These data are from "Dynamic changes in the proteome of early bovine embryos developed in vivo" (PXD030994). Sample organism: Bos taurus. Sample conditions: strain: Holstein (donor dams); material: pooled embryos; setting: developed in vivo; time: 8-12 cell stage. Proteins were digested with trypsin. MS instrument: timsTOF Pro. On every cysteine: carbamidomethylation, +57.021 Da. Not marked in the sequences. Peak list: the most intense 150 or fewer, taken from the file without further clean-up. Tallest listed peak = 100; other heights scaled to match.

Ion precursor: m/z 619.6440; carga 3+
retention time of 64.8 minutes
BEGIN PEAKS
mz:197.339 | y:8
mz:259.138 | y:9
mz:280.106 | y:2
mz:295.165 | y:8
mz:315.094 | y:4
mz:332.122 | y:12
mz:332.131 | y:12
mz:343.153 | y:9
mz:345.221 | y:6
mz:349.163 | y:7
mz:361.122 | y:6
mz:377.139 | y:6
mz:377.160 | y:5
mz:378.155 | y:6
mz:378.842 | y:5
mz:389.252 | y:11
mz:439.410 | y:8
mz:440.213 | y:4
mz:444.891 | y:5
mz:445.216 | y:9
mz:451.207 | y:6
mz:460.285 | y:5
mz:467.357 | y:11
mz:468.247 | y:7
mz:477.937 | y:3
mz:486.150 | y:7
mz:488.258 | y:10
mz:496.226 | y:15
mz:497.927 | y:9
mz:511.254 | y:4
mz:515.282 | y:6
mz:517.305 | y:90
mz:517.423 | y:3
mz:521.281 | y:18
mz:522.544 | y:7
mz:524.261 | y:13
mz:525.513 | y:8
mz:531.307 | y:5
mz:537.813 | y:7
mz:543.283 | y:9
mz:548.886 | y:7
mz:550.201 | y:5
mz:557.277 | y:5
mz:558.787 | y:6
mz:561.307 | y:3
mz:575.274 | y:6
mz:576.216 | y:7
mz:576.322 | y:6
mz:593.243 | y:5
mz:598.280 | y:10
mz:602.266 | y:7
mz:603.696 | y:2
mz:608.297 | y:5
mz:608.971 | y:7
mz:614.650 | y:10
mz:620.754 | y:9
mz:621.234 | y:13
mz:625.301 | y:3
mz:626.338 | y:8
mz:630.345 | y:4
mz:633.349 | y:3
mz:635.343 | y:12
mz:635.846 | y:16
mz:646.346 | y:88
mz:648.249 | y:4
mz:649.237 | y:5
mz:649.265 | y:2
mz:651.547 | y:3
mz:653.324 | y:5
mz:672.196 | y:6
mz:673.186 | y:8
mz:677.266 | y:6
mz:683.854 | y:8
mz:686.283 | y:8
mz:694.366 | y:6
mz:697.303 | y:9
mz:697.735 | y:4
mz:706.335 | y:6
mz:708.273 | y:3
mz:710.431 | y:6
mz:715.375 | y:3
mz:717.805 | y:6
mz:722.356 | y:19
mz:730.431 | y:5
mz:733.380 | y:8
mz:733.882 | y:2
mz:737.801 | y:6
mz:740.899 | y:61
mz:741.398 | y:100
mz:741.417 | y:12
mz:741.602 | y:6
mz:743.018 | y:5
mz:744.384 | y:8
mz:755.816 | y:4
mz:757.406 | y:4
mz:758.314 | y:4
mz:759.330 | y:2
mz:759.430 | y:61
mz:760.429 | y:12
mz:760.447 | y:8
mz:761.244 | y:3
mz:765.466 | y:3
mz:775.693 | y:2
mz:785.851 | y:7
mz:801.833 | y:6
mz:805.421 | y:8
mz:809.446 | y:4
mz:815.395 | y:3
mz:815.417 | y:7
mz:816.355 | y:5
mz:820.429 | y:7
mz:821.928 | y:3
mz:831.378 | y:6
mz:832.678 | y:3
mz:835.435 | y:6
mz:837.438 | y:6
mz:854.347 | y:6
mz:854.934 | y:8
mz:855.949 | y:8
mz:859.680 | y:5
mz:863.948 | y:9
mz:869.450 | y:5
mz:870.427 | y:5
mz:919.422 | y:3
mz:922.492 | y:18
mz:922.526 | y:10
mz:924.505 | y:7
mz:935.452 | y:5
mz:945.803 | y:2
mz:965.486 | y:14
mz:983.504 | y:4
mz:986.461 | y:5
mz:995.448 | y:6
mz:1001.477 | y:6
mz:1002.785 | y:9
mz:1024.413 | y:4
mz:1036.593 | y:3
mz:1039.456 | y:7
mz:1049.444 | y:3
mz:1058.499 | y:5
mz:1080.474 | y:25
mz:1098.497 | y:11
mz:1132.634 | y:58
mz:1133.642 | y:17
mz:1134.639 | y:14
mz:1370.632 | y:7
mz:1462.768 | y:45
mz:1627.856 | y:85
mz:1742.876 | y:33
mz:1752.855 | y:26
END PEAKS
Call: NDFPNHPLYLEGALTR
Est. probability: 0.99
Modified residues: none
Formula: C84H125N23O25
Calculated monoisotopic mass: 1855.9217 Da
Mass error: -6.2 ppm
Intensity explained: 53%
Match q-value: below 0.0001
Residues the ladder does not order: P4-N5, P7-L8, L14-R16
Peak assignments: y3 389.25 | y4 460.29 | y5 517.31 | y6 646.35 | y7 759.43 | y8 922.49 | y10 1132.63 | y11++ 635.34 | y13++ 740.90 | y14 1627.86 | y15 1742.88 | b3 377.14 | b9 1098.50 | y2-NH3 259.14 | y7-H2O 741.42 | y11-H2O++ 626.34 | y12-NH3++ 683.85 | y13-H2O 1462.77 | y14-H2O++ 805.42 | b6-NH3 708.27 | b9-H2O 1080.47 | int. FPNH 496.23 | int. PNHPLY 722.36 | y11++ isotope 635.85 | y13++ isotope 741.40 | y7 isotope 760.43 | y10 isotope 1133.64 | y10 2nd isotope 1134.64